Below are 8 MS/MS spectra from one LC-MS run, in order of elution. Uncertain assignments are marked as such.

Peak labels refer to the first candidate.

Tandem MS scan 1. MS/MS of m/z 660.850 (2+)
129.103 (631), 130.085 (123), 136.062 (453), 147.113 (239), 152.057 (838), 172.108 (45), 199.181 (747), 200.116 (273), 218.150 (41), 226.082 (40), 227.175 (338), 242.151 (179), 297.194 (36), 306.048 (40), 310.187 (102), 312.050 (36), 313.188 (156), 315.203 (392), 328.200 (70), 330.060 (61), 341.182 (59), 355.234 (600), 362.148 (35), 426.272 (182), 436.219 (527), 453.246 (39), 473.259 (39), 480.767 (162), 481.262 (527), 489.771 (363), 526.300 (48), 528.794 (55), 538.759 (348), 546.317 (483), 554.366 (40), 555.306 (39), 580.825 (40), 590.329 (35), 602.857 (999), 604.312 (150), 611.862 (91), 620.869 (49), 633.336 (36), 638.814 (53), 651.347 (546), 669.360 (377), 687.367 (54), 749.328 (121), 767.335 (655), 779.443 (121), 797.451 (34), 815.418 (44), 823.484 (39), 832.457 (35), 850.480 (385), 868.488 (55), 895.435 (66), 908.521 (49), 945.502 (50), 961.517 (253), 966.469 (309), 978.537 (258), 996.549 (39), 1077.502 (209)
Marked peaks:
129.103  y1-H2O
130.085  y1-NH3
147.113  y1
199.181  a2
218.150  y2
227.175  b2
297.194  y3-H2O
313.188  internal LQA
315.203  y3
328.200  internal QAK
355.234  b3
426.272  b4
538.759  y10-H2O²⁺
554.366  b5
604.312  y11²⁺
611.862  precursor-H3PO4²⁺
669.360  y7-H3PO4
749.328  y7-H2O
767.335  y7
797.451  y8-H3PO4
868.488  y9-H3PO4
895.435  y8
908.521  b9-H3PO4
966.469  y9
996.549  y10-H3PO4
1077.502  y10-NH3
Best match: ILQAKPTSS(+79.97)PAK
Conf.: 75%
Runners-up: ILQAKPTS(+79.97)SPAK (20%)
From protein: Treacle protein (TCOF1, Q13428); Protein positions: 575-586; Observed mass: 1319.685 Da

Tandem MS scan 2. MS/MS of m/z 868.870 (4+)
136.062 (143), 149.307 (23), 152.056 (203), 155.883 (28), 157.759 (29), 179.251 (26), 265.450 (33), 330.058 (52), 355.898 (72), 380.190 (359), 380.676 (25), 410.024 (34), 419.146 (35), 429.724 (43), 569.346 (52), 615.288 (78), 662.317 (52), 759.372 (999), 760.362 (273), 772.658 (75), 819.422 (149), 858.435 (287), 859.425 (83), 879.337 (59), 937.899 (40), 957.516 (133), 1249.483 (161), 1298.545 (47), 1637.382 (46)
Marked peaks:
380.190  y7²⁺
429.724  y8²⁺
615.288  b6-H3PO4
662.317  y6
759.372  y7
858.435  y8
879.337  b8-H3PO4
957.516  y9
Best match: SSSQRS(+79.97)PS(+79.97)PGPNHTSNSSNASNATVVPQNSSAR isolated at M+2
Conf.: 15%
Runners-up: S(+79.97)SSQRSPS(+79.97)PGPNHTSNSSNASNATVVPQNSSAR isolated at M+2 (10%); anything else (75%)
Observed mass: 3471.451 Da (M+2 peak)

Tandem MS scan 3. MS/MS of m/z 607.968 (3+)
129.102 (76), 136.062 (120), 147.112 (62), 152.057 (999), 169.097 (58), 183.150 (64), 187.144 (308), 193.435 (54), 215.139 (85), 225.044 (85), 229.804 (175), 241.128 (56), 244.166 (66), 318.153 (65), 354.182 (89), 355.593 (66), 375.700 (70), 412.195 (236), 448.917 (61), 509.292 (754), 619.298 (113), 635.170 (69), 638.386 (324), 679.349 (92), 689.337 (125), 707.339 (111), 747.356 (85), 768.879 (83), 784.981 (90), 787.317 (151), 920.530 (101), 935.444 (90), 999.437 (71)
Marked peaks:
129.102  y1-H2O
147.112  y1
244.166  y2
354.182  b7-H3PO4²⁺
412.195  b4-H3PO4
509.292  y10²⁺
638.386  y6
707.339  b7-H3PO4
787.317  b7-H2O
920.530  y9
999.437  b9
Best match: RGES(+79.97)PPTPPGQPPISPK
Conf.: 90%
Runners-up: none
Modifications: phosphorylation on S4; Molecular formula: C77H125N22O27P; Calculated mass: 1820.8822 Da; Explained intensity: 40%; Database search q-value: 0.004; From protein: Phosphatidylinositol 3,4,5-trisphosphate 5-phosphatase 1 (INPP5D, Q92835); Protein positions: 957-973; Observed mass: 1820.882 Da; Residues the ladder does not order: R1-T7, G10-Q11, P12-S15

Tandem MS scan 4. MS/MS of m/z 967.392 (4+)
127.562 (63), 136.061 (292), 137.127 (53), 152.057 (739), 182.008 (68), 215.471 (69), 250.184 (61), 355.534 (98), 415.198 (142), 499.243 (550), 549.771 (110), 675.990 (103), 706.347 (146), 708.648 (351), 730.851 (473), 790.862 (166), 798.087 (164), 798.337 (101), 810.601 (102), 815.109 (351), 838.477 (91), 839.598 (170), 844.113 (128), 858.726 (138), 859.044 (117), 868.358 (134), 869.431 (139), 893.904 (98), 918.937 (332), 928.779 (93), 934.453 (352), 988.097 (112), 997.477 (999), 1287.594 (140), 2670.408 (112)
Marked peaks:
415.198  b3
499.243  y11²⁺
549.771  y12²⁺
706.347  y8
708.648  y22³⁺
730.851  y16²⁺
997.477  y11
1287.594  y28-H3PO4²⁺
Best match: IWDPT(+79.97)PSHT(+79.97)PAGAAT(+79.97)PGRGDT(+79.97)PGHATPGHGGATSSAR
Conf.: 20%
Runners-up: IWDPTPS(+79.97)HT(+79.97)PAGAAT(+79.97)PGRGDT(+79.97)PGHATPGHGGATSSAR (15%); IWDPT(+79.97)PS(+79.97)HTPAGAAT(+79.97)PGRGDT(+79.97)PGHATPGHGGATSSAR (10%); IWDPT(+79.97)PS(+79.97)HT(+79.97)PAGAATPGRGDT(+79.97)PGHATPGHGGATSSAR (5%); anything else (50%)
Observed mass: 3865.539 Da

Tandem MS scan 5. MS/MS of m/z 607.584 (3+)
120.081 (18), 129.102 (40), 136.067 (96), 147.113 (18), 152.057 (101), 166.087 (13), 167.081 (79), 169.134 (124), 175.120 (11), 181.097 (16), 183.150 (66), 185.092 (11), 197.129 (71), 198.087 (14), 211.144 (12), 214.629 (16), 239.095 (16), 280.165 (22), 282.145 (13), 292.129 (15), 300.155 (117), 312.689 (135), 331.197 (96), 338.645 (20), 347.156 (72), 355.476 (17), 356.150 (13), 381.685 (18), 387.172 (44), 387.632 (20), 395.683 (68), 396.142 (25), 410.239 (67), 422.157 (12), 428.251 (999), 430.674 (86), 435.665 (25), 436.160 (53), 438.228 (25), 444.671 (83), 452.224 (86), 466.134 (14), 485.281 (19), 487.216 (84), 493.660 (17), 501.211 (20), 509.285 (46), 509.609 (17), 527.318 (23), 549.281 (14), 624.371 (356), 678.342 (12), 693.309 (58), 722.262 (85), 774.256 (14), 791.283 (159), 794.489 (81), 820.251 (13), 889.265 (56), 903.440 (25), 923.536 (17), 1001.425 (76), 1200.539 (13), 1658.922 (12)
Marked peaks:
129.102  y1-H2O
147.113  y1
167.081  internal PS-H2O
169.134  internal PV-CO
183.150  internal PL-CO
185.092  internal PS
197.129  internal PV
198.087  b2-H3PO4
211.144  internal PL
214.629  y4²⁺
282.145  internal PPS
312.689  y6²⁺
331.197  y3
410.239  y4-H2O
428.251  y4
466.134  internal SNS(+79.97)P
493.660  b8-H3PO4²⁺
509.285  y10-H3PO4²⁺
527.318  y5
624.371  y6
722.262  b6-H3PO4
889.265  b7-H3PO4
Best match: S(+79.97)QS(+79.97)RSNS(+79.97)PLPVPPSK
Conf.: 50%
Runners-up: S(+79.97)QSRS(+79.97)NS(+79.97)PLPVPPSK (40%); SQS(+79.97)RS(+79.97)NS(+79.97)PLPVPPSK (10%)
From protein: Serine/arginine-rich splicing factor 6 (SRSF6, Q13247); Protein positions: 297-311; Observed mass: 1819.730 Da

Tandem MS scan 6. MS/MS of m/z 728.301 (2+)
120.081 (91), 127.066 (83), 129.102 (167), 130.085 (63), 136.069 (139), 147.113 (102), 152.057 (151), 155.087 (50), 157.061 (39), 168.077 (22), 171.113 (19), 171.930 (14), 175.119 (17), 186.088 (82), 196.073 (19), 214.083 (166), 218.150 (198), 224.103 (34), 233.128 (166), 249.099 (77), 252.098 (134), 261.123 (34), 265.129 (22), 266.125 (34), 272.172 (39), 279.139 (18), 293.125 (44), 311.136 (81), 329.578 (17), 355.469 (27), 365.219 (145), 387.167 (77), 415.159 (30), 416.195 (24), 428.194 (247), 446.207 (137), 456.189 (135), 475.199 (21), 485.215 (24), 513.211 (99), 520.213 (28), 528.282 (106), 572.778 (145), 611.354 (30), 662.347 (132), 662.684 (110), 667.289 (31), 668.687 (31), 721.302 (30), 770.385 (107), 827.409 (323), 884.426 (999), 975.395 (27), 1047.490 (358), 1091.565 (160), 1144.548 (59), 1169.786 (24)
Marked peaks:
120.081  Imm-F
129.102  y1-H2O
130.085  y1-NH3
147.113  y1
157.061  b2-H3PO4
186.088  internal GQ
214.083  b3-H3PO4
218.150  y2
233.128  internal PY-CO
261.123  internal PY
311.136  b4-H3PO4
365.219  y3
528.282  y4
572.778  y11²⁺
770.385  y7
827.409  y8
884.426  y9
1047.490  y10
1144.548  y11
Best match: SS(+79.97)GPYGGGGQYFAK
Conf.: 70%
Runners-up: S(+79.97)SGPYGGGGQYFAK (25%)
Observed mass: 1454.587 Da

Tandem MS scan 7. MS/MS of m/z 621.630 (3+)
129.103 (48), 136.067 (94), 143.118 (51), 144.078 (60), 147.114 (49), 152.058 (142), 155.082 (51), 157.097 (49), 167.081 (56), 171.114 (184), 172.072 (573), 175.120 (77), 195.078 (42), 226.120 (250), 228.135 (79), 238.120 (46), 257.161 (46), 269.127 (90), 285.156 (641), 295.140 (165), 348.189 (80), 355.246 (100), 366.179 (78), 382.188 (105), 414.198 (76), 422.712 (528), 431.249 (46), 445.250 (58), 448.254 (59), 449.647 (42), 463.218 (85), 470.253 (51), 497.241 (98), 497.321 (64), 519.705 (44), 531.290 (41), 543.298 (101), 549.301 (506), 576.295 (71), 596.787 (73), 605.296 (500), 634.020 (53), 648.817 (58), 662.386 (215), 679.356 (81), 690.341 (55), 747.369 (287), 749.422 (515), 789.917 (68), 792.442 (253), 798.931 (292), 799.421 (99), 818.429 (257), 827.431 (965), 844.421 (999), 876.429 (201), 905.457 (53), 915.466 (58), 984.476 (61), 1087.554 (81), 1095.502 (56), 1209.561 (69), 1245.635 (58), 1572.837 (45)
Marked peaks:
129.103  y1-H2O
143.118  internal GI-CO
144.078  a2
147.114  y1
155.082  internal PG
171.114  internal GI
172.072  b2
226.120  internal PQ
228.135  internal NL
257.161  a3
269.127  internal PGN
285.156  b3
348.189  y3
414.198  y8-NH3²⁺
422.712  y8²⁺
463.218  y4
497.241  internal PGNLD
576.295  y5
605.296  y12-H3PO4²⁺
648.817  y13-H3PO4²⁺
690.341  y6
747.369  y7
844.421  y8
915.466  y9
984.476  y10-H3PO4
Best match: NGILASPQS(+79.97)APGNLDNSK
Conf.: 75%
Runners-up: NGILAS(+79.97)PQSAPGNLDNSK (15%)
Observed mass: 1861.868 Da

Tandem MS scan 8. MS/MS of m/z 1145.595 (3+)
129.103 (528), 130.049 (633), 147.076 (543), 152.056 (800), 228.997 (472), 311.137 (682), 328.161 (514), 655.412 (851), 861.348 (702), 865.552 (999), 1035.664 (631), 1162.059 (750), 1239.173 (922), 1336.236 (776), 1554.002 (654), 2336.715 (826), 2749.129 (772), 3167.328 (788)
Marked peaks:
129.103  y1-H2O
311.137  b3-NH3
328.161  b3
655.412  y6
861.348  b8
865.552  y8
1239.173  y23²⁺
1336.236  y25²⁺
Best match: QAQAPTS(+79.97)PPPPPPPLKAEQEEEGLPLPLANIK
Conf.: 55%
Runners-up: QAQAPT(+79.97)SPPPPPPPLKAEQEEEGLPLPLANIK (5%); anything else (40%)
Observed mass: 3433.763 Da

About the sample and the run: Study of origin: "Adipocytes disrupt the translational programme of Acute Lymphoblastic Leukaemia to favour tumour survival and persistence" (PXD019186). This one is from Homo sapiens. The sample: strain: Nalm-6; material: leukaemia cells isolated from co-culture; health: acute lymphoblastic leukaemia; medium: RPMI 1640 with 10% FBS; extract: phosphopeptides (TiO2 enrichment). Peptides were produced with trypsin as the protease. The instrument used was Q Exactive.